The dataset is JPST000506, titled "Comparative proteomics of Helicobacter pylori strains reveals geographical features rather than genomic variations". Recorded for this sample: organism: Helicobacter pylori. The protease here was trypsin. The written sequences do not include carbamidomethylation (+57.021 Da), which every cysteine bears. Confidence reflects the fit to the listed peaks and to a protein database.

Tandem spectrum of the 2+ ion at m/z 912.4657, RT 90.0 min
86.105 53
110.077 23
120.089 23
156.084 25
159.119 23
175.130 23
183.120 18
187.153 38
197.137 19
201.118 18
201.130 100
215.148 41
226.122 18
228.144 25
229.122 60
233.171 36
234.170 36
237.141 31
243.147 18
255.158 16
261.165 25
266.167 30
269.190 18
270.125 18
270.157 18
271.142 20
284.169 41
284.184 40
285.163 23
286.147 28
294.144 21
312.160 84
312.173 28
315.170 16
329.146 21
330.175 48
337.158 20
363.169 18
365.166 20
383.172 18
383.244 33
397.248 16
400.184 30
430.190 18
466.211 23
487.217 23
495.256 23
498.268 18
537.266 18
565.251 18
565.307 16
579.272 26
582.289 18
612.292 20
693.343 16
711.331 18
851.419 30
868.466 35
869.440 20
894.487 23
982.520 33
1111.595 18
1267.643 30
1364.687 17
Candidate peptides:
1. DLTINGVEIGTVNDVHK 99%
PTMs: none
Elemental formula: C78H130N22O28
Mass error: -14.1 ppm
Matched intensity: 34%
Backbone bonds with an ion: 10 of 16
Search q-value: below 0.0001
Residues whose order the peaks leave open: D1-L2, I4-N5, G6-V7, G10-V12, H16-K17
Identified fragments: 312.16 (b3-18), 229.12 (b2), 330.18 (b3), 284.17 (y2), 383.24 (y3), 982.52 (y9), 851.42 (y8-18), 1267.64 (y12), 400.18 (int NGVE), 329.15 (int VND), 271.14 (int NGV), 612.29 (y5), 869.44 (y8), 430.19 (int TVND), 201.12 (a2), 498.27 (y4), 1111.60 (y10), 1364.69 (y13-17), 693.34 (y6-18), 315.17 (int TVN)